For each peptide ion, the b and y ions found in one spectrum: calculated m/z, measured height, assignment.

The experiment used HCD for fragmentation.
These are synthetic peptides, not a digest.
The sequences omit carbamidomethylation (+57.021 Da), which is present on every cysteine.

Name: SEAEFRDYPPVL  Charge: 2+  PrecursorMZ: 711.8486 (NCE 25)
132.102	3	y1
217.082	11	b2
288.119	5	b3
328.223	11	y3
417.162	4	b4
425.276	85	y4
499.714	12	b8++
548.241	76	b9++
596.767	83	b10++
603.811	1	y10++
646.301	38	b11++
720.331	2	b6
835.358	7	b7
859.467	3	y7
998.421	100	b8
1006.536	7	y8
1095.474	10	b9
1135.578	5	y9
1206.615	8	y10
1291.595	7	b11

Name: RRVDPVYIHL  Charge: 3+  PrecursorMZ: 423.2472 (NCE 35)
132.102	7	y1
157.108	6	b2++
206.643	1	b3++
264.156	100	b4++
269.161	22	y2
312.682	4	b5++
362.217	17	b6++
382.245	2	y3
443.748	36	b7++
500.290	7	b8++
527.305	10	b4
545.308	2	y4
723.426	4	b6
741.429	3	y6
886.489	7	b7

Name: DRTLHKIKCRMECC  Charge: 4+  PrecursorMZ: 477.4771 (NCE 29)
179.048	53	y1
272.135	2	b2
312.167	8	b5++
339.079	9	y2
373.183	3	b3
376.214	32	b6++
432.756	15	b7++
436.915	5	b10+++
474.547	2	y10+++
480.596	6	b11+++
486.267	12	b4
496.804	3	b8++
523.610	56	b12+++
576.953	100	b13+++
578.740	4	y8++
623.326	14	b5
642.788	10	y9++
711.317	2	y10++
751.421	3	b6
784.911	3	b12++
864.505	1	b7

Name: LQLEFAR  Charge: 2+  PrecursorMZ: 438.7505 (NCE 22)
175.119	3	y1
242.150	96	b2
246.156	4	y2
318.179	2	y5++
355.234	8	b3
382.208	12	y6++
393.224	12	y3
484.277	1	b4
522.267	24	y4
635.351	100	y5
763.410	7	y6

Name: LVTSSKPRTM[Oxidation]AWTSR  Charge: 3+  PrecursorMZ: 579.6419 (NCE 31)
175.119	2	y1
213.160	19	b2
314.207	2	b3
561.280	16	y9++
625.327	5	y10++
668.843	15	y11++
712.359	23	y12++
762.883	100	y13++
812.417	8	y14++

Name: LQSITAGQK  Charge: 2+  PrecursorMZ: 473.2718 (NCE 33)
147.113	19	y1
242.150	26	b2
275.171	5	y2
329.182	6	b3
332.193	20	y3
403.230	17	y4
504.278	34	y5
617.362	13	y6
704.394	100	y7
832.452	9	y8

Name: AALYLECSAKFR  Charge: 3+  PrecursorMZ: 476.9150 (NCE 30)
143.081	25	b2
175.119	7	y1
256.166	12	b3
322.187	8	y2
384.695	21	y6++
419.229	2	b4
449.216	31	y7++
450.282	7	y3
505.758	100	y8++
521.319	9	y4
587.290	99	y9++
608.352	24	y5
643.832	33	y10++
679.350	8	y11++
768.382	46	y6
897.425	59	y7
1010.509	26	y8
1173.572	4	y9

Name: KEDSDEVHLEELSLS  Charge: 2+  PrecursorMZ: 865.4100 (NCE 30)
110.071	6	immonium H
219.134	9	y2
258.145	3	b2
306.166	2	y3
373.172	8	b3
419.250	2	y4
470.704	23	b8++
527.246	13	b9++
548.293	1	y5
575.231	7	b5
591.767	39	b10++
656.289	100	b11++
704.273	7	b6
712.831	42	b12++
756.347	46	b13++
803.342	17	b7
812.889	14	b14++
927.478	8	y8
940.401	18	b8
1053.485	14	b9
1182.527	8	b10
1311.570	6	b11
1424.654	4	b12
1511.686	2	b13

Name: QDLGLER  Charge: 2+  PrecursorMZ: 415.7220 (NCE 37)
175.119	48	y1
244.093	7	b2
304.162	21	y2
417.246	17	y3
474.267	100	y4
587.351	40	y5
702.378	12	y6